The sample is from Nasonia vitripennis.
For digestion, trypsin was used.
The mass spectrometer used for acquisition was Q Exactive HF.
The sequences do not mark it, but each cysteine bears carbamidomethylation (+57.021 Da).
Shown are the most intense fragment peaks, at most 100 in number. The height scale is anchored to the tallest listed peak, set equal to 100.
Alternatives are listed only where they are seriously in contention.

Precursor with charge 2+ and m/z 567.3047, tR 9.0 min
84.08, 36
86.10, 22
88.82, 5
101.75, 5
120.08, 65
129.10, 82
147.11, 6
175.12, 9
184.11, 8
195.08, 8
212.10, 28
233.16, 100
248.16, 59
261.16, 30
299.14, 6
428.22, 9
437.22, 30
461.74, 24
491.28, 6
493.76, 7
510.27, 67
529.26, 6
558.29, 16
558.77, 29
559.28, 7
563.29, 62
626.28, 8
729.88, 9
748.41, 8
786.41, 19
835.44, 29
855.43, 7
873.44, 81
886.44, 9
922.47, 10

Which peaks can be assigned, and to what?
y1 147.11
y2 248.16
y4 491.28
y7 786.41
y8 873.44
y8++ 437.22
y9++ 493.76
b2 261.16
b8 886.44
y1-H2O 129.10
y8-H2O 855.43
y8-H2O++ 428.22
a2 233.16
precursor-H2O++ 558.29
immonium K-NH3 84.08
immonium L/I 86.10
immonium F 120.08

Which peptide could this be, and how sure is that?
FLSGTHKDTK
Confidence: highly likely, 90%
Another precursor seems to contribute: NPSSGKPYGAR [z=2] - y1 175.12, b2 212.10, b3 299.14, y5 563.29, y7 748.41, y8 835.44, y9 922.47